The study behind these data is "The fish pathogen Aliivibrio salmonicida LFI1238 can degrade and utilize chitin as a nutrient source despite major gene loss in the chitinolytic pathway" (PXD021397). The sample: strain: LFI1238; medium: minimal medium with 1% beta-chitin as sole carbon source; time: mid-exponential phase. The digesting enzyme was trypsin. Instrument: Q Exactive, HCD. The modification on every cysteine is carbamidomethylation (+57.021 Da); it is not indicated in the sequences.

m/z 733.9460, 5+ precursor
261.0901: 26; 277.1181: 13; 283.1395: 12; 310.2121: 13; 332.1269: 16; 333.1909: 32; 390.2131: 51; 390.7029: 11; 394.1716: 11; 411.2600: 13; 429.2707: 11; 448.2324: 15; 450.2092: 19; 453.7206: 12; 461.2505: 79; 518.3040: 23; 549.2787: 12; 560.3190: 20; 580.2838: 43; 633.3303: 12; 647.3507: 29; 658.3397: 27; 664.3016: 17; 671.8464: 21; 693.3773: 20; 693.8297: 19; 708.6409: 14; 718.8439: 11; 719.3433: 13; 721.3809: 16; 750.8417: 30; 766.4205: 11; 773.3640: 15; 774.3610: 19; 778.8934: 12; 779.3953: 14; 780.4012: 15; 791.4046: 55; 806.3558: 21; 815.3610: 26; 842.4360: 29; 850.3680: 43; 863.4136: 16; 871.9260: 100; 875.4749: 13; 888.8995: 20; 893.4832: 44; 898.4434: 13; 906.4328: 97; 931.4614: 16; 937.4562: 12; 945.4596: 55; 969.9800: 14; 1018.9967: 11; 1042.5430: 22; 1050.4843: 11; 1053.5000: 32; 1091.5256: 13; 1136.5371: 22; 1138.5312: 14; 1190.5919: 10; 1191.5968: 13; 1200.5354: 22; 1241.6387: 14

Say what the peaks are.
277.1181 internal-FE; 333.1909 y2; 390.2131 y3; 390.7029 b7^2+; 411.2600 internal-ISIP; 448.2324 b12^3+; 450.2092 internal-PSHQ; 453.7206 y9^2+; 461.2505 y4; 549.2787 internal-PSHQV; 560.3190 y5; 580.2838 b5; 647.3507 y6; 664.3016 internal-PSHQVD; 671.8464 b12^2+; 718.8439 y14-64^2+; 719.3433 y14-64^2+ iso1; 721.3809 b13^2+; 750.8417 y14^2+; 778.8934 b14^2+; 779.3953 b14^2+ iso1; 780.4012 b7; 791.4046 y8; 806.3558 y15-18^2+; 815.3610 y15^2+; 863.4136 b16-17^2+; 871.9260 b16^2+; 875.4749 b8-18; 888.8995 y16^2+; 893.4832 b8; 906.4328 y9; 945.4596 b17^2+; 1018.9967 b18^2+; 1053.5000 y10; 1136.5371 y11-64; 1200.5354 y11

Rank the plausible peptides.
GKEQHISIPSHQVDADFFEDGKM[Oxidation]FDGSSVAGWK
Conf.: confident

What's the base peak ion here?
The ion at m/z 871.9260 is b16^2+, corresponding to the first 16 residues (GKEQHISIPSHQVDAD), charge 2+.

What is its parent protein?
Glutamine synthetase (glnA, B6EGQ9), residues 27 to 59.